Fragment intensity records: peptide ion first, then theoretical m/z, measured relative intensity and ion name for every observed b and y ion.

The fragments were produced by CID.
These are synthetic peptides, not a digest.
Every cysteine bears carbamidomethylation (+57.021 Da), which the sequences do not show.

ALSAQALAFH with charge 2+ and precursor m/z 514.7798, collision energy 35
156.08; 4 <y1> | 185.13; 17 <b2> | 272.16; 8 <b3> | 303.15; 13 <y2> | 343.20; 11 <b4> | 343.68; 11 <y6^2>
374.18; 61 <y3> | 379.20; 1 <y7^2> | 422.72; 28 <y8^2> | 471.26; 17 <b5> | 479.26; 6 <y9^2> | 487.27; 30 <y4>
542.29; 17 <b6> | 558.30; 40 <y5> | 655.38; 41 <b7> | 686.36; 35 <y6> | 726.41; 10 <b8> | 757.40; 17 <y7>
844.43; 100 <y8> | 873.48; 6 <b9> | 957.52; 1 <y9>

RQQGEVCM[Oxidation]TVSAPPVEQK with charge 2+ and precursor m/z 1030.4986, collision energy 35
404.21; 2 <y3> | 413.23; 1 <b3> | 470.25; 1 <b4> | 553.74; 1 <b9^2> | 599.29; 7 <b5> | 600.34; 8 <y5>
601.81; 1 <y11^2> | 682.31; 1 <b12^2> | 697.39; 99 <y6> | 698.36; 26 <b6> | 768.43; 14 <y7> | 779.36; 1 <b14^2>
795.88; 1 <y14^2> | 824.39; 1 <y15^2> | 828.90; 5 <b15^2> | 855.46; 21 <y8> | 858.39; 3 <b7> | 888.42; 1 <y16^2>
893.42; 6 <b16^2> | 952.45; 1 <y17^2> | 954.53; 4 <y9> | 957.45; 3 <b17^2> | 1005.42; 3 <b8> | 1055.57; 5 <y10>
1106.47; 3 <b9> | 1202.61; 2 <y11> | 1205.54; 26 <b10> | 1292.57; 11 <b11> | 1362.64; 5 <y12> | 1363.61; 100 <b12>
1460.66; 3 <b13> | 1461.71; 5 <y13> | 1590.75; 1 <y14> | 1647.77; 1 <y15> | 1656.78; 8 <b15> | 1775.83; 1 <y16>
1785.83; 7 <b16> | 1903.89; 1 <y17> | 1913.88; 1 <b17>

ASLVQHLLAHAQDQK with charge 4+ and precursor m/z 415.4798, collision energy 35
147.11; 1 <y1> | 159.08; 6 <b2> | 266.47; 1 <y7^3> | 272.16; 1 <b3> | 275.17; 7 <y2> | 295.15; 1 <y5^2>
318.68; 1 <b6^2> | 341.86; 1 <y9^3> | 357.54; 1 <b10^3> | 363.68; 1 <y6^2> | 375.22; 1 <b7^2> | 381.22; 1 <b11^3>
387.54; 4 <y10^3> | 390.20; 1 <y3> | 399.20; 1 <y7^2> | 430.23; 4 <y11^3> | 431.76; 1 <b8^2> | 455.74; 6 <y8^2>
462.25; 12 <b13^3> | 463.25; 31 <y12^3> | 467.28; 1 <b9^2> | 499.29; 1 <b5> | 500.95; 100 <y13^3> | 512.28; 2 <y9^2>
529.96; 27 <y14^3> | 535.81; 1 <b10^2> | 571.33; 1 <b11^2> | 580.81; 2 <y10^2> | 589.29; 1 <y5> | 644.84; 1 <y11^2>
692.87; 1 <b13^2> | 933.55; 1 <b9>

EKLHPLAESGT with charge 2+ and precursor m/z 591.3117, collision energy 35
177.09; 1 <y2> | 258.14; 1 <b2> | 264.12; 2 <y3> | 303.17; 1 <b5^2> | 371.23; 5 <b3> | 393.16; 4 <y4>
395.23; 2 <b7^2> | 406.20; 1 <y8^2> | 459.76; 2 <b8^2> | 464.20; 10 <y5> | 503.27; 9 <b9^2> | 508.29; 77 <b4>
526.79; 5 <y10^2> | 531.78; 18 <b10^2> | 577.28; 3 <y6> | 605.34; 1 <b5> | 674.34; 100 <y7> | 718.42; 13 <b6>
789.46; 14 <b7> | 811.39; 9 <y8> | 918.50; 16 <b8> | 924.48; 7 <y9> | 1005.54; 4 <b9> | 1052.57; 1 <y10>
1062.56; 3 <b10>

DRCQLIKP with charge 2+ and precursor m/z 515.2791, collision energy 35
235.67; 1 <y4^2> | 244.17; 8 <y2> | 272.14; 1 <b2> | 280.62; 1 <b4^2> | 337.16; 3 <b5^2> | 357.25; 1 <y3>
379.72; 2 <y6^2> | 393.70; 2 <b6^2> | 432.17; 1 <b3> | 457.75; 14 <b7^2> | 457.77; 14 <y7^2> | 470.33; 13 <y4>
560.22; 3 <b4> | 598.39; 1 <y5> | 673.31; 15 <b5> | 758.42; 2 <y6> | 786.39; 100 <b6> | 914.49; 30 <b7>
914.52; 30 <y7>

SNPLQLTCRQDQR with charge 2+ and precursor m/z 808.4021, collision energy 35
299.14; 1 <b3> | 303.18; 45 <y2> | 412.22; 2 <b4> | 418.20; 1 <y3> | 482.22; 1 <y7^2> | 540.28; 1 <b5>
546.26; 3 <y4> | 653.36; 4 <b6> | 657.32; 1 <b11^2> | 659.34; 1 <y10^2> | 702.36; 1 <y5> | 721.35; 3 <b12^2>
754.41; 8 <b7> | 963.44; 1 <y7> | 1070.54; 2 <b9> | 1076.53; 1 <y8> | 1198.60; 2 <b10> | 1204.59; 1 <y9>
1313.63; 100 <b11> | 1317.67; 1 <y10> | 1414.72; 1 <y11> | 1441.69; 3 <b12>

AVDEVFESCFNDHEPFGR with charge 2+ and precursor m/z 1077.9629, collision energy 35
379.21; 1 <y3> | 415.18; 10 <b4> | 476.26; 100 <y4> | 514.25; 7 <b5> | 559.75; 1 <y9^2> | 605.30; 23 <y5>
639.77; 1 <y10^2> | 661.32; 5 <b6> | 683.29; 4 <y11^2> | 742.36; 60 <y6> | 775.81; 1 <b13^2> | 790.36; 8 <b7>
840.34; 2 <b14^2> | 857.39; 21 <y7> | 870.88; 14 <y14^2> | 877.39; 5 <b8> | 888.86; 1 <b15^2> | 962.40; 1 <b16^2>
971.43; 27 <y8> | 1037.42; 7 <b9> | 1118.50; 28 <y9> | 1184.49; 4 <b10> | 1278.53; 34 <y10> | 1298.54; 3 <b11>
1365.56; 82 <y11> | 1413.56; 9 <b12> | 1494.61; 37 <y12> | 1550.62; 27 <b13> | 1641.68; 48 <y13> | 1679.66; 98 <b14>
1740.74; 3 <y14> | 1776.72; 2 <b15> | 1923.79; 9 <b16> | 1980.81; 4 <b17> | 1984.81; 1 <y16>

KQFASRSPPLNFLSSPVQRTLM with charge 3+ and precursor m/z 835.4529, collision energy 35
257.16; 1 <b2> | 263.14; 1 <y2> | 359.70; 1 <b6^2> | 364.19; 1 <y3> | 374.21; 1 <y6^2> | 403.22; 1 <b7^2>
404.23; 1 <b3> | 422.74; 6 <y7^2> | 466.26; 4 <y8^2> | 475.27; 1 <b4> | 500.27; 1 <b9^2> | 520.29; 11 <y4>
556.81; 7 <b10^2> | 562.30; 2 <b5> | 566.31; 2 <y10^2> | 613.84; 13 <b11^2> | 648.35; 11 <y5> | 687.37; 40 <b12^2>
718.40; 7 <b6> | 743.91; 97 <b13^2> | 747.42; 10 <y6> | 753.41; 8 <y13^2> | 787.43; 52 <b14^2> | 805.43; 14 <b7>
844.47; 66 <y7> | 850.46; 9 <y15^2> | 879.47; 2 <b16^2> | 902.48; 1 <b8> | 929.00; 12 <b17^2> | 931.50; 41 <y8>
972.03; 6 <y17^2> | 993.03; 19 <b18^2> | 999.54; 3 <b9> | 1015.55; 9 <y18^2> | 1018.53; 82 <y9> | 1051.06; 19 <y19^2>
1112.62; 11 <b10> | 1121.61; 11 <b20^2> | 1124.60; 72 <y20^2> | 1131.62; 20 <y10> | 1178.15; 17 <b21^2> | 1188.63; 100 <y21^2>
1226.66; 6 <b11> | 1278.69; 8 <y11> | 1373.73; 3 <b12> | 1392.73; 4 <y12> | 1486.82; 2 <b13> | 1505.81; 3 <y13>
1573.85; 1 <b14> | 1602.87; 1 <y14> | 1660.88; 2 <b15> | 1786.95; 1 <y16>

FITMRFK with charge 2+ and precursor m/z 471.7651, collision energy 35
147.11; 1 <y1> | 261.16; 13 <b2> | 294.18; 2 <y2> | 325.18; 1 <b5^2> | 341.69; 12 <y5^2> | 362.21; 3 <b3>
398.23; 8 <y6^2> | 450.28; 4 <y3> | 493.25; 1 <b4> | 581.32; 9 <y4> | 649.35; 3 <b5> | 682.37; 100 <y5>
795.45; 3 <y6> | 796.42; 5 <b6>

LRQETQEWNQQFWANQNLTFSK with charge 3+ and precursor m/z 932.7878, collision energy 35
270.19; 1 <b2> | 298.18; 1 <y5^2> | 314.67; 1 <b5^2> | 355.20; 1 <y6^2> | 381.21; 18 <y3> | 398.25; 1 <b3>
419.23; 1 <y7^2> | 443.22; 1 <b7^2> | 476.25; 1 <y8^2> | 482.26; 30 <y4> | 511.77; 1 <y9^2> | 527.29; 5 <b4>
536.26; 2 <b8^2> | 593.29; 3 <b9^2> | 595.34; 12 <y5> | 604.81; 14 <y10^2> | 628.34; 7 <b5> | 657.32; 12 <b10^2>
678.34; 12 <y11^2> | 709.39; 21 <y6> | 721.34; 29 <b11^2> | 742.37; 7 <y12^2> | 756.40; 13 <b6> | 794.88; 70 <b12^2>
806.40; 7 <y13^2> | 837.45; 16 <y7> | 863.42; 12 <y14^2> | 885.44; 16 <b7> | 887.92; 64 <b13^2> | 923.44; 35 <b14^2>
951.49; 60 <y8> | 956.46; 13 <y15^2> | 980.46; 17 <b15^2> | 1020.98; 7 <y16^2> | 1022.53; 77 <y9> | 1044.49; 31 <b16^2>
1071.52; 19 <b8> | 1085.01; 4 <y17^2> | 1101.51; 14 <b17^2> | 1135.53; 10 <y18^2> | 1158.05; 64 <b18^2> | 1185.56; 13 <b9>
1200.06; 19 <y19^2> | 1208.58; 100 <b19^2> | 1208.61; 100 <y10> | 1264.09; 10 <y20^2> | 1282.11; 41 <b20^2> | 1313.62; 9 <b10>
1325.63; 21 <b21^2> | 1355.67; 29 <y11> | 1441.68; 10 <b11> | 1483.73; 6 <y12> | 1588.75; 10 <b12> | 1611.79; 2 <y13>
1725.83; 2 <y14> | 1774.83; 1 <b13> | 1845.87; 1 <b14>

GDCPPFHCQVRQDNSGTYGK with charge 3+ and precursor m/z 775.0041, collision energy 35
263.14; 1 <y5^2> | 333.09; 10 <b3> | 367.20; 3 <y3> | 406.16; 2 <b7^2> | 421.19; 1 <y8^2> | 430.14; 3 <b4>
468.25; 2 <y4> | 485.22; 1 <y9^2> | 486.18; 1 <b8^2> | 525.27; 4 <y5> | 527.19; 2 <b5> | 563.27; 4 <y10^2>
599.74; 3 <b10^2> | 612.30; 3 <y6> | 612.80; 3 <y11^2> | 674.26; 10 <b6> | 676.83; 9 <y12^2> | 677.79; 6 <b11^2>
726.34; 24 <y7> | 741.82; 5 <b12^2> | 756.85; 32 <y13^2> | 799.34; 10 <b13^2> | 811.32; 8 <b7> | 825.38; 30 <y14^2>
841.37; 3 <y8> | 856.36; 1 <b14^2> | 898.91; 15 <y15^2> | 899.87; 4 <b15^2> | 928.38; 2 <b16^2> | 947.44; 100 <y16^2>
969.43; 3 <y9> | 971.35; 2 <b8> | 978.91; 7 <b17^2> | 1060.44; 13 <b18^2> | 1075.98; 4 <y18^2> | 1088.95; 14 <b19^2>
1099.41; 3 <b9> | 1125.53; 1 <y10> | 1133.49; 2 <y19^2> | 1198.48; 2 <b10> | 1224.60; 1 <y11> | 1354.58; 2 <b11>
1512.69; 1 <y13>

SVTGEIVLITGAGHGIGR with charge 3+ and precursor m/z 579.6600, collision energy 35
173.12; 1 <y3^2> | 175.12; 1 <y1> | 187.11; 3 <b2> | 232.14; 1 <y2> | 270.16; 1 <y5^2> | 288.16; 1 <b3>
298.67; 1 <y6^2> | 334.19; 1 <y7^2> | 345.18; 1 <b4> | 345.22; 1 <y3> | 362.70; 1 <y8^2> | 402.25; 1 <y4>
413.22; 2 <y9^2> | 469.76; 2 <y10^2> | 474.22; 1 <b5> | 526.30; 3 <y11^2> | 539.30; 1 <y5> | 575.84; 1 <y12^2>
587.30; 1 <b6> | 596.33; 1 <y6> | 632.38; 7 <y13^2> | 667.36; 1 <y7> | 668.37; 1 <b14^2> | 686.37; 1 <b7>
696.88; 3 <b15^2> | 696.90; 3 <y14^2> | 724.38; 1 <y8> | 725.41; 10 <y15^2> | 753.42; 1 <b16^2> | 775.94; 100 <y16^2>
799.46; 1 <b8> | 825.43; 1 <y9> | 825.47; 1 <y17^2> | 912.54; 1 <b9> | 938.52; 1 <y10> | 1013.59; 1 <b10>
1051.60; 1 <y11> | 1070.61; 1 <b11> | 1141.65; 1 <b12> | 1150.67; 1 <y12>

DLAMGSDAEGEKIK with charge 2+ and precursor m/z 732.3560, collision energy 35
229.12; 14 <b2> | 260.20; 4 <y2> | 300.16; 25 <b3> | 387.72; 1 <y7^2> | 388.29; 8 <y3> | 431.20; 4 <b4>
445.23; 1 <y8^2> | 488.22; 6 <b5> | 488.75; 6 <y9^2> | 517.26; 19 <y10^2> | 517.33; 19 <y4> | 574.36; 27 <y5>
575.25; 8 <b6> | 582.78; 40 <y11^2> | 602.76; 1 <b12^2> | 618.30; 84 <y12^2> | 659.30; 2 <b13^2> | 674.84; 36 <y13^2>
690.28; 7 <b7> | 703.40; 12 <y6> | 761.31; 3 <b8> | 774.44; 40 <y7> | 889.46; 21 <y8> | 890.36; 12 <b9>
947.38; 2 <b10> | 976.49; 27 <y9> | 1033.52; 100 <y10> | 1076.42; 6 <b11> | 1164.56; 33 <y11> | 1204.52; 3 <b12>
1235.59; 14 <y12> | 1317.60; 13 <b13>